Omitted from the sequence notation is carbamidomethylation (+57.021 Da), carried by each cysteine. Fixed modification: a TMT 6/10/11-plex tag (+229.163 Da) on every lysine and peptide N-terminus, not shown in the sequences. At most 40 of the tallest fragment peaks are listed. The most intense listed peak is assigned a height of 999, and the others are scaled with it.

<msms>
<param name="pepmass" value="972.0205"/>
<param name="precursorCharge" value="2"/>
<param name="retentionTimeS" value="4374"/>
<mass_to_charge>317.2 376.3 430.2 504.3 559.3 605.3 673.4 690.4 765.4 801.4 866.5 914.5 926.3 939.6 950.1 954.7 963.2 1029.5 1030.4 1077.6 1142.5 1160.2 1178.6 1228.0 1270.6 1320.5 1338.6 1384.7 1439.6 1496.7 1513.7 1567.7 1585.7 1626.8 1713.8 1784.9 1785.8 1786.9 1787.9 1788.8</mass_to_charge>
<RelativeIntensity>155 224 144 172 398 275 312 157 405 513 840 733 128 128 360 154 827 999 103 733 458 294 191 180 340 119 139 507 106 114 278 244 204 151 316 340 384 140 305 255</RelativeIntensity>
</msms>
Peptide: SLENQLYTCTQK (very strong, 99%)
PTMs: only the fixed ones; Elemental formula: C78[13C]8H141N19[15N]2O27S; Monoisotopic mass: 1942.0236 Da; Precursor error: +1.5 ppm; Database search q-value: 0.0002; Source protein: TRAF3-interacting JNK-activating modulator (TRAF3IP3, Q9Y228); Protein positions: 248-259; Protein's organism: Homo sapiens; Order not shown by the fragments: none
Labelled peaks:
mz,ion
376.3,y1+
504.3,y2+
605.3,y3+
765.4,y4+
866.5,y5+
1029.5,y6+
1142.5,y7+
1270.6,y8+
1384.7,y9+
1513.7,y10+
1626.8,y11+
317.2,b1+
430.2,b2+
559.3,b3+
673.4,b4+
801.4,b5+
914.5,b6+
1077.6,b7+
1178.6,b8+
1338.6,b9+
1439.6,b10+
1567.7,b11+
1496.7,y10-NH3+
1320.5,b9-H2O+
963.2,precursor-H2O++
1030.4,y6+ M+1

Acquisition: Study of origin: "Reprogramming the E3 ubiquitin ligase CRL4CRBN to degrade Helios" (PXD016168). The sample material stems from Homo sapiens. Recorded for this sample: run type: fraction series; strain: Jurkat; material: cells; health: T-cell acute lymphoblastic leukemia cell line; time: 4 hours; tmt channels: vehicle (DMSO) x3, ALV1 1 µM, ALV2 1 µM; fraction: 1. Proteins were cut into peptides with trypsin. MS/MS on Orbitrap Fusion Lumos, fragmentation by CID. The fragment scans are low resolution (about ±0.5 m/z).